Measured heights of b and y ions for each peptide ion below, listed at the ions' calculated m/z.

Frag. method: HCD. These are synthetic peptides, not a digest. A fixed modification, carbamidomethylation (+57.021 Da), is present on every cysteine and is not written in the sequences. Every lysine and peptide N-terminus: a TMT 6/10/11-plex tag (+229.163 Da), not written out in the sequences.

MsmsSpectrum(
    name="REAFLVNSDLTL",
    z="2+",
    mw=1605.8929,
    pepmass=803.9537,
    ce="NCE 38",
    peakList=[(132.102,2,"y1"),(233.150,10,"y2"),(386.271,2,"b1"),(473.290,8,"b6 2+"),(515.314,2,"b2"),(530.311,11,"b7 2+"),(573.827,5,"b8 2+"),(586.351,2,"b3"),(631.341,100,"b9 2+"),(687.883,7,"b10 2+"),(733.419,3,"b4"),(738.406,3,"b11 2+"),(846.503,5,"b5"),(945.572,3,"b6"),(1059.615,2,"b7"),(1261.674,11,"b9")]
)

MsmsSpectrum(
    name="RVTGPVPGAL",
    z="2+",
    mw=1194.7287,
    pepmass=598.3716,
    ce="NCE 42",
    peakList=[(132.102,30,"y1"),(203.139,27,"y2"),(260.160,14,"y3"),(357.213,83,"y4"),(370.734,100,"b5 2+"),(386.271,20,"b1"),(420.269,52,"b6 2+"),(468.795,18,"b7 2+"),(485.340,3,"b2"),(497.306,55,"b8 2+"),(532.824,7,"b9 2+"),(586.387,4,"b3"),(643.409,20,"b4"),(740.462,24,"b5"),(839.530,41,"b6"),(936.583,1,"b7"),(993.604,7,"b8"),(1064.641,1,"b9")]
)

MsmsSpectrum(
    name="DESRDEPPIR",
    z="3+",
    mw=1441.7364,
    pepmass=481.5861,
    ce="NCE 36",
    peakList=[(175.119,74,"y1"),(241.658,12,"y4 2+"),(288.203,5,"y2"),(345.197,28,"b1"),(359.190,11,"b4 2+"),(385.256,19,"y3"),(416.704,49,"b5 2+"),(474.240,37,"b2"),(481.225,100,"b6 2+"),(482.309,82,"y4"),(485.259,56,"y8 2+"),(529.751,55,"b7 2+"),(549.781,23,"y9 2+"),(561.272,9,"b3"),(578.278,33,"b8 2+"),(611.351,15,"y5"),(634.820,19,"b9 2+"),(726.378,13,"y6"),(832.400,1,"b5"),(961.442,2,"b6")]
)

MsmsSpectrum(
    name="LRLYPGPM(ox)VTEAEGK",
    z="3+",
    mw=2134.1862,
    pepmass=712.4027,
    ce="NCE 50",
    peakList=[(250.181,74,"b2 2+"),(306.723,18,"b3 2+"),(343.254,51,"b1"),(376.276,57,"y1"),(388.255,42,"b4 2+"),(433.297,100,"y2"),(436.781,22,"b5 2+"),(465.292,59,"b6 2+"),(499.355,45,"b2"),(513.819,54,"b7 2+"),(562.340,39,"y3"),(612.439,18,"b3"),(633.377,51,"y4"),(762.419,26,"y5"),(775.503,43,"b4"),(863.467,16,"y6"),(872.556,11,"b5"),(929.577,74,"b6"),(962.536,12,"y7")]
)

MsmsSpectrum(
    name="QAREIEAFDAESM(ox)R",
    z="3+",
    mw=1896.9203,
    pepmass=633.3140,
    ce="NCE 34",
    peakList=[(120.081,7,"F immonium"),(175.119,15,"y1"),(293.187,9,"b3 2+"),(357.708,10,"b4 2+"),(358.229,4,"b1"),(409.186,7,"y3"),(414.250,4,"b5 2+"),(429.266,3,"b2"),(478.772,27,"b6 2+"),(514.290,12,"b7 2+"),(538.229,2,"y4"),(587.825,10,"b8 2+"),(609.266,16,"y5"),(645.338,100,"b9 2+"),(680.857,25,"b10 2+"),(714.410,1,"b4"),(724.293,6,"y6"),(745.378,37,"b11 2+"),(788.894,12,"b12 2+"),(862.412,2,"b13 2+"),(942.399,3,"y8"),(956.536,2,"b6"),(1027.573,2,"b7")]
)